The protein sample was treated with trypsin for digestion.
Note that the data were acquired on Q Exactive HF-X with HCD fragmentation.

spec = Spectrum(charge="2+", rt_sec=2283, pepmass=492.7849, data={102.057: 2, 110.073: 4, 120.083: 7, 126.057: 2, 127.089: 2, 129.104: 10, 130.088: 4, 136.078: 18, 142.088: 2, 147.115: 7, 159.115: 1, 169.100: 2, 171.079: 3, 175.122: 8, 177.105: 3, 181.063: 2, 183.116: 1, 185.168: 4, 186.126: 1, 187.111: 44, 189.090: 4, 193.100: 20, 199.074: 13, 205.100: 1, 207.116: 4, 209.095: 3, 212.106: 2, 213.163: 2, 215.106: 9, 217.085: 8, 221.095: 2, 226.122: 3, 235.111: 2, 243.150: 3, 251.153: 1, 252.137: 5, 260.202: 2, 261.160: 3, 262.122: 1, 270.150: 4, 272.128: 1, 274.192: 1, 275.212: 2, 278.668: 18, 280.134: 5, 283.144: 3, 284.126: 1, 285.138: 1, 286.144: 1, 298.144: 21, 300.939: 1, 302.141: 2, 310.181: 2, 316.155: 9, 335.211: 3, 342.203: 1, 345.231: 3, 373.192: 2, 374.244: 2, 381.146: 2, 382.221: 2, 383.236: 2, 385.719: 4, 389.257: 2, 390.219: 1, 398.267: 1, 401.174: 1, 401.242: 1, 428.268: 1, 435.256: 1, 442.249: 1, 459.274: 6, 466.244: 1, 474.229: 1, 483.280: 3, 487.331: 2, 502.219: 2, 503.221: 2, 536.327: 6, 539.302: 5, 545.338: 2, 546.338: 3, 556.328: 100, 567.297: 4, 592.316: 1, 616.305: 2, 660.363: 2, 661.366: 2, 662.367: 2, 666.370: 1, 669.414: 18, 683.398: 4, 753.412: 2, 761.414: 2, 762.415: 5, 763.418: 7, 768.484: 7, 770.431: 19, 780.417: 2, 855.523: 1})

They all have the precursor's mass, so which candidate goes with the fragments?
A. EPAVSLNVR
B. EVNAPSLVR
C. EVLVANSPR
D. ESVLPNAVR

Which one? D, ESVLPNAVR.

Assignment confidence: secure
Identified fragments: {"a1": 102.057, "int(SV-CO)": 159.115, "int(SV-H2O)": 169.100, "y1": 175.122, "int(VL-CO)": 185.168, "int(SV)": 187.111, "a2": 189.090, "b2-H2O": 199.074, "int(PN)": 212.106, "int(VL)": 213.163, "b2": 217.085, "y2": 274.192, "y5²⁺": 278.668, "int(PNA)": 283.144, "b3-H2O": 298.144, "b3": 316.155, "y6²⁺": 335.211, "y3": 345.231, "y4-NH3": 442.249, "y4": 459.274, "y5-NH3": 539.302, "y5": 556.328, "y6": 669.414, "y7": 768.484, "y8": 855.523}
Likely also present: GFNVTYGAR, charge 2, m/z 492.75; its peaks: b2 205.100, y4 466.244, y5 567.297, y6 666.370, y7 780.417